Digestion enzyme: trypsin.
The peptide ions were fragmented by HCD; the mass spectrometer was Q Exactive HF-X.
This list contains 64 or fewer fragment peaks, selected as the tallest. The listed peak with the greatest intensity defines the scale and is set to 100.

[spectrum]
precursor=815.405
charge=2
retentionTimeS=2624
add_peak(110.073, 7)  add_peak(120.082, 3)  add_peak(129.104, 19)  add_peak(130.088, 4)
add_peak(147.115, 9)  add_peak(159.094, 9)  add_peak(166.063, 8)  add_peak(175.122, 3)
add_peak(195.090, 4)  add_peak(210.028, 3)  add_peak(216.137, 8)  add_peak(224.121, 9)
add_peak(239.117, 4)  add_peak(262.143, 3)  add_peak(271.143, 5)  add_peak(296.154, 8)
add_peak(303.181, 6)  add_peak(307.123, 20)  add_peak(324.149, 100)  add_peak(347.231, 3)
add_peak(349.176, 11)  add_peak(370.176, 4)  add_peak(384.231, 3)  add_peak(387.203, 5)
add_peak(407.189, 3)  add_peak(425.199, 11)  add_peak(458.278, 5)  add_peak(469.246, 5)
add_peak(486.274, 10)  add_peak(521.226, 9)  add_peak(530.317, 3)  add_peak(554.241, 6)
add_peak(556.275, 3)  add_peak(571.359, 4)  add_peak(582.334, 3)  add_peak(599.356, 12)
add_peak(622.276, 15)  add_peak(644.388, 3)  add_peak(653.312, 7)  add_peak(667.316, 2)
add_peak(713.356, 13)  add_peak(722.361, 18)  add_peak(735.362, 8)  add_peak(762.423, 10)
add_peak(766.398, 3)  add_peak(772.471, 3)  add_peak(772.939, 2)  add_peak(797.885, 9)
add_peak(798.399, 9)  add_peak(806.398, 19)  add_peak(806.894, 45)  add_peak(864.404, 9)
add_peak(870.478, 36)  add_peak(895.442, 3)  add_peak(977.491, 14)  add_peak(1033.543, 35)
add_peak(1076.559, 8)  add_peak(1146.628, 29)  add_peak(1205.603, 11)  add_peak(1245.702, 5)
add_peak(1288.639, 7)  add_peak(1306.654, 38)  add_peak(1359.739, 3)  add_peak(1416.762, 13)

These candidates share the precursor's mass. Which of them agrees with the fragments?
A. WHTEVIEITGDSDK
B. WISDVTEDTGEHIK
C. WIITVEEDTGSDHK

Candidate A: WHTEVIEITGDSDK.

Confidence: almost certain
Peaks accounted for: 110.07 = imm(H); 129.10 = y1-H2O; 130.09 = y1-NH3; 147.12 = y1; 159.09 = imm(W); 239.12 = internal-HT; 262.14 = y2; 296.15 = a2; 324.15 = b2; 349.18 = y3; 407.19 = b3-H2O; 425.20 = b3; 521.23 = y5; 554.24 = b4; 622.28 = y6; 653.31 = b5; 713.36 = y13-H2O++; 722.36 = y13++; 735.36 = y7; 766.40 = b6; 806.40 = parent-H2O++; 806.89 = parent-NH3++; 864.40 = y8; 895.44 = b7; 977.49 = y9; 1076.56 = y10; 1205.60 = y11; 1288.64 = y12-H2O; 1306.65 = y12